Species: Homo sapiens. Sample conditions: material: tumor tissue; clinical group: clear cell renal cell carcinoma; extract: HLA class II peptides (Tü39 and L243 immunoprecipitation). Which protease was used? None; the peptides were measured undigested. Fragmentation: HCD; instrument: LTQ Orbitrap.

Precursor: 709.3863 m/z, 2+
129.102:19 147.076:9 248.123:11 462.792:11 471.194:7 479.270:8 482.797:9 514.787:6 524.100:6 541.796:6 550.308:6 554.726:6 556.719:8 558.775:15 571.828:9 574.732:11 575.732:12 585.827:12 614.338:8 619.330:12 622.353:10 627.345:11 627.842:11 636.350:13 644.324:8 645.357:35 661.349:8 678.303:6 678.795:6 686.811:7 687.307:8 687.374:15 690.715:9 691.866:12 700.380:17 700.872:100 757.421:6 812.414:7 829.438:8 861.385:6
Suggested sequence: GGYRARPAKAAATQ
Assignment confidence: near certain, 99%
Modified residues: none; Theoretical neutral mass: 1416.7586 Da; Error: -0.4 ppm; Bond coverage: 7 of 13; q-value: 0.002; Protein: Fibrinogen beta chain (FGB, P02675); Species: Homo sapiens; Precursor neutral mass: 1416.758 Da; Order not shown by the fragments: G1-R6, P7-A8
Assignments:
m/z 147.076: y1
m/z 248.123: y2
m/z 479.270: b9++
m/z 514.787: b10++
m/z 541.796: b11-NH3++
m/z 550.308: b11++
m/z 585.827: b12++
m/z 627.345: b13-H2O++
m/z 627.842: b13-NH3++
m/z 636.350: b13++
m/z 644.324: b6-NH3
m/z 661.349: b6
m/z 700.380: p-H2O++
m/z 700.872: p-NH3++
m/z 757.421: y8
m/z 812.414: b8-NH3
m/z 829.438: b8